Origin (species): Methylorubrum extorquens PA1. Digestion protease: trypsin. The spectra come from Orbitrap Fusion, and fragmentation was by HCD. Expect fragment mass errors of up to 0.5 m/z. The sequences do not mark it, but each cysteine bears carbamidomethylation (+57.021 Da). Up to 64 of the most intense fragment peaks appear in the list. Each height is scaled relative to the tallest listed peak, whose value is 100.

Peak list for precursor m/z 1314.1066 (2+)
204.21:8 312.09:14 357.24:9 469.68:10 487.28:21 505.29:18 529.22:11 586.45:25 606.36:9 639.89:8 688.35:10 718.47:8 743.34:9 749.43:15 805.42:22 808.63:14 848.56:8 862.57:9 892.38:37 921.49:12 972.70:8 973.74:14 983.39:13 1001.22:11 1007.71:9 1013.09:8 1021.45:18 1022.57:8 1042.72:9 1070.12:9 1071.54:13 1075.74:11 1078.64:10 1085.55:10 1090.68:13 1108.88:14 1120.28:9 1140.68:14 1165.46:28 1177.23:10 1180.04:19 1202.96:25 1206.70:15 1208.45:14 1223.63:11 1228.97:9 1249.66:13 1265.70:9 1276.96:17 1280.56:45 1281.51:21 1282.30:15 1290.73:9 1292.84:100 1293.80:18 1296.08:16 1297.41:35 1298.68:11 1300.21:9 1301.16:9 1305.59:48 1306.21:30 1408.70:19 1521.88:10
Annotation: y4 (505.29); y7 (805.42); y8 (892.38); y10 (1165.46); y11 (1280.56); y12 (1408.70); y17^2+ (1021.45); b4 (487.28); b5 (586.45); b6 (749.43); b7 (862.57); y9 or a9 (1078.64); y11 M+1 (1281.51)
ID: [Carbamyl]-SLQDVYLDELKDSWSANDQMAR (85%)
PTMs: carbamylation on the N-terminus | Chemical formula: C111H171N31O41S | Precursor error: +0.6 ppm | Explained intensity: 28% | Backbone bonds with an ion: 10 of 21 | Measured neutral mass: 2626.199 Da | Order not shown by the fragments: S1-D4, D8-L10, S13-W14, A16-D18, Q19-R22